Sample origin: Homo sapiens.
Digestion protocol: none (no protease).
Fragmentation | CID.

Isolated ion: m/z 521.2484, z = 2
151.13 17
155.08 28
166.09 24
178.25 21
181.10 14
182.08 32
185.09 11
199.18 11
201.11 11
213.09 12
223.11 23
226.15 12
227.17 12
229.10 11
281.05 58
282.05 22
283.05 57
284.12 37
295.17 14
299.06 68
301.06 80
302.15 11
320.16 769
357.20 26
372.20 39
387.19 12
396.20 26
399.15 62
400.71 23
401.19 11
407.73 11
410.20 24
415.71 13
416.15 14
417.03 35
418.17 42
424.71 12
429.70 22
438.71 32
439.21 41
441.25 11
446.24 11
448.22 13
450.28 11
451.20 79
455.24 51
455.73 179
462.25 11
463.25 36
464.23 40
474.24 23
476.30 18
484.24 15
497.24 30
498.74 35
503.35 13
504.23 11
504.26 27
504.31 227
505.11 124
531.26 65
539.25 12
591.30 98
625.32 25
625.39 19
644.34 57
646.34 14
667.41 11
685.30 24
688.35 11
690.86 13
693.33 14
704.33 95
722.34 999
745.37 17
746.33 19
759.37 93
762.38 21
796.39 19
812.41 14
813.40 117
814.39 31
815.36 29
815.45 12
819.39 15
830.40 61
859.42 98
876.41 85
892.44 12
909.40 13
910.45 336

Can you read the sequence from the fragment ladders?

For the precursor at m/z 521.2484 in charge state 2+, the neutral mass is 1040.482 Da.

Starting from water plus a proton (19.018), the y series reads from the C-terminus:
y1 166.09: +147.07 = F
y2 223.11: +57.02 = G
y3 320.16: +97.05 = P
y4 451.20: +131.04 = M
y6 685.30: +234.10 = a gap that could be A + Y, or F + S, or H + P
y7 813.40: +128.10 = K
y8 910.45: +97.05 = P
Last y ion to whole peptide (MH+): 131.04 = M

For the b series, read from the N-terminus and start from a proton (1.007):
b2 229.10: +228.09 = a gap that could be D + L/I, or E + V, or M + P, or N + N
b3 357.20: +128.10 = K
b4 504.26: +147.06 = F
b5 591.30: +87.04 = S
b6 722.34: +131.04 = M
b7 819.39: +97.05 = P
b8 876.41: +57.02 = G
How far from the last b ion to MH+ minus water? 147.07 = F

The peptide MPKFSMPGF is the match, with a theoretical mass of 1040.482 Da.

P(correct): 0.99
Ions assigned: int(PG) = 155.08, y1 = 166.09, a2 = 201.11, y2 = 223.11, int(PK) = 226.15, b2 = 229.10, y3-H2O = 302.15, y3 = 320.16, b3 = 357.20, b7-H2O++ = 401.19, b7++ = 410.20, b8-H2O++ = 429.70, b8++ = 438.71, y4 = 451.20, y8++ = 455.73, b4 = 504.26, b5 = 591.30, y6 = 685.30, int(PKFSMP) = 688.35, b6-H2O = 704.33, b6 = 722.34, y7 = 813.40, b7 = 819.39, b8 = 876.41, y8-H2O = 892.44, y8 = 910.45
Further peaks fit a co-eluting peptide: DPADIIHDF [z=2] - b2 = 213.09, b3 = 284.12, b4 = 399.15, y3 = 418.17, y4 = 531.26, b6 = 625.32, y5 = 644.34, y6 = 759.37, b7 = 762.38, y7 = 830.40